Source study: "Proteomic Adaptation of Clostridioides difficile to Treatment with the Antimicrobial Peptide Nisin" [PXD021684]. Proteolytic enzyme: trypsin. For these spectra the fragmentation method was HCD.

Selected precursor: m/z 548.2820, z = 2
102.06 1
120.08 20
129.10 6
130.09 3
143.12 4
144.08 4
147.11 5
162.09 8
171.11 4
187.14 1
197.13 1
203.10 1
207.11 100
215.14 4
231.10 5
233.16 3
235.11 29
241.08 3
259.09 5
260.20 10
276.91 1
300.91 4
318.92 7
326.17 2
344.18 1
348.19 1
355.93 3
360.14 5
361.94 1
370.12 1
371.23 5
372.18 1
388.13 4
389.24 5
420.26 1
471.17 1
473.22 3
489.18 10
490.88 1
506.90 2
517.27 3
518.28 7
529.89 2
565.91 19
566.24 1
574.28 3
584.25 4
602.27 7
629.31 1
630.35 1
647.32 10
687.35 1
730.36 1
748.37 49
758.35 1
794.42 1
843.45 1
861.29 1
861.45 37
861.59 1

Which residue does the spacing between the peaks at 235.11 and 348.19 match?
The distance between the peaks is 113.08, which fits the residue mass of leucine or isoleucine (L/I), 113.08.

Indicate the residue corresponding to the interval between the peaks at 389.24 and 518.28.
gap=129.04; residue=glutamate (E); residue mass=129.04

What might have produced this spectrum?
  SFITEEELK (0.99)

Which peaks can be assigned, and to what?
immonium E at 102.06, immonium F at 120.08, y1-H2O at 129.10, y1-NH3 at 130.09, y1 at 147.11, int(IT-CO) at 187.14, int(IT-H2O) at 197.13, int(TE-CO) at 203.10, a2 at 207.11, int(IT) at 215.14, int(TE) at 231.10, b2 at 235.11, int(EE-H2O) at 241.08, int(EE) at 259.09, y2 at 260.20, int(ITE-H2O) at 326.17, int(ITE) at 344.18, b3 at 348.19, int(TEE) at 360.14, int(EEE-H2O) at 370.12, y3-H2O at 371.23, int(EEL) at 372.18, int(EEE) at 388.13, y3 at 389.24, int(ITEE) at 473.22, int(TEEE) at 489.18, y4 at 518.28, y5-H2O at 629.31, y5 at 647.32, y6-H2O at 730.36, y6 at 748.37, y7-H2O at 843.45, y7 at 861.45

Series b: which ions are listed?
b2 and b3.

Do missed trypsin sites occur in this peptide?
No missed cleavages.